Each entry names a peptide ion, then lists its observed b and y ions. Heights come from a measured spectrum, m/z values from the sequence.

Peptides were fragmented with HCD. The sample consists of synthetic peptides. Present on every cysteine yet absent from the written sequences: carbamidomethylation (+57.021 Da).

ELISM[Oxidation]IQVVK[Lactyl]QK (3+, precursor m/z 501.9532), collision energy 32
```
m/z=138.089 rel=7.2 label=y2^2
m/z=147.113 rel=93.4 label=y1
m/z=243.134 rel=34.2 label=b2
m/z=275.171 rel=58.2 label=y2
m/z=287.682 rel=11.0 label=y4^2
m/z=337.216 rel=7.3 label=y5^2
m/z=356.218 rel=14.0 label=b3
m/z=401.245 rel=0.7 label=y6^2
m/z=443.250 rel=48.8 label=b4
m/z=457.787 rel=1.9 label=y7^2
m/z=475.287 rel=62.5 label=y3
m/z=531.305 rel=4.6 label=y8^2
m/z=574.356 rel=100.0 label=y4
m/z=574.821 rel=1.9 label=y9^2
m/z=590.285 rel=35.2 label=b5
m/z=673.424 rel=95.4 label=y5
m/z=679.373 rel=0.4 label=b11^2
m/z=687.905 rel=3.7 label=y11^2
m/z=703.370 rel=1.4 label=b6
m/z=801.483 rel=40.8 label=y6
m/z=831.428 rel=7.4 label=b7
m/z=914.567 rel=28.0 label=y7
m/z=930.496 rel=4.0 label=b8
m/z=1061.602 rel=1.4 label=y8
m/z=1148.634 rel=0.7 label=y9
```

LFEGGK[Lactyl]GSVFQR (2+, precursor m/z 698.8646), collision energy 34
```
m/z=175.119 rel=48.1 label=y1
m/z=261.160 rel=31.2 label=b2
m/z=303.178 rel=8.7 label=y2
m/z=390.202 rel=4.5 label=b3
m/z=447.246 rel=2.1 label=y7^2
m/z=450.246 rel=22.0 label=y3
m/z=475.756 rel=1.3 label=y8^2
m/z=504.267 rel=1.1 label=y9^2
m/z=549.314 rel=9.6 label=y4
m/z=568.788 rel=1.1 label=y10^2
m/z=636.346 rel=15.6 label=y5
m/z=642.323 rel=2.6 label=y11^2
m/z=693.368 rel=86.5 label=y6
m/z=704.361 rel=0.8 label=b6
m/z=893.484 rel=15.0 label=y7
m/z=950.505 rel=26.2 label=y8
m/z=1007.527 rel=100.0 label=y9
m/z=1136.569 rel=87.5 label=y10
m/z=1283.638 rel=9.9 label=y11
```

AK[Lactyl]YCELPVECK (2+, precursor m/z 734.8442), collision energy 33
```
m/z=147.113 rel=56.0 label=y1
m/z=272.160 rel=100.0 label=b2
m/z=435.224 rel=26.1 label=b3
m/z=1033.502 rel=72.0 label=b8
m/z=1197.528 rel=26.2 label=y9
```

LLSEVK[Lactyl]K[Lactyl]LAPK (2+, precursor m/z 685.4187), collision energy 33
```
m/z=147.113 rel=36.5 label=y1
m/z=227.175 rel=43.2 label=b2
m/z=244.166 rel=72.6 label=y2
m/z=314.207 rel=10.7 label=b3
m/z=315.203 rel=33.1 label=y3
m/z=414.763 rel=3.8 label=y6^2
m/z=428.287 rel=17.5 label=y4
m/z=443.250 rel=3.4 label=b4
m/z=464.297 rel=10.0 label=y7^2
m/z=542.318 rel=4.3 label=b5
m/z=628.403 rel=36.6 label=y5
m/z=742.435 rel=4.1 label=b6
m/z=828.519 rel=42.4 label=y6
m/z=927.587 rel=37.8 label=y7
m/z=1056.630 rel=18.1 label=y8
m/z=1126.672 rel=3.5 label=b9
m/z=1143.662 rel=100.0 label=y9
m/z=1256.746 rel=6.6 label=y10
```

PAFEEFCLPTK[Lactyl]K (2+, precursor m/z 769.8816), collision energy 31
```
m/z=147.113 rel=15.7 label=y1
m/z=169.097 rel=100.0 label=b2
m/z=316.166 rel=25.6 label=b3
m/z=347.229 rel=22.3 label=y2
m/z=409.726 rel=11.5 label=y6^2
m/z=445.208 rel=23.0 label=b4
m/z=448.277 rel=8.1 label=y3
m/z=545.329 rel=58.8 label=y4
m/z=547.781 rel=2.5 label=y8^2
m/z=574.251 rel=10.4 label=b5
m/z=612.302 rel=0.9 label=y9^2
m/z=658.413 rel=10.2 label=y5
m/z=685.837 rel=1.4 label=y10^2
m/z=721.319 rel=9.5 label=b6
m/z=818.444 rel=0.9 label=y6
m/z=1094.555 rel=0.7 label=y8
m/z=1223.598 rel=2.1 label=y9
m/z=1370.666 rel=0.5 label=y10
```

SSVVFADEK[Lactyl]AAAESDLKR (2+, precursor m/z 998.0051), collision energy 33
```
m/z=175.071 rel=9.5 label=b2
m/z=175.119 rel=34.2 label=y1
m/z=274.140 rel=71.4 label=b3
m/z=303.214 rel=6.8 label=y2
m/z=373.208 rel=34.6 label=b4
m/z=416.298 rel=35.6 label=y3
m/z=520.277 rel=9.2 label=b5
m/z=531.325 rel=8.0 label=y4
m/z=618.357 rel=24.0 label=y5
m/z=706.341 rel=5.5 label=b7
m/z=747.400 rel=23.4 label=y6
m/z=811.905 rel=8.9 label=y14^2
m/z=818.437 rel=50.7 label=y7
m/z=835.383 rel=4.8 label=b8
m/z=861.439 rel=10.5 label=y15^2
m/z=889.474 rel=69.7 label=y8
m/z=960.511 rel=94.3 label=y9
m/z=1160.627 rel=59.5 label=y10
m/z=1289.670 rel=50.6 label=y11
m/z=1404.697 rel=82.7 label=y12
m/z=1475.734 rel=100.0 label=y13
m/z=1622.802 rel=82.2 label=y14
m/z=1721.870 rel=13.2 label=y15
```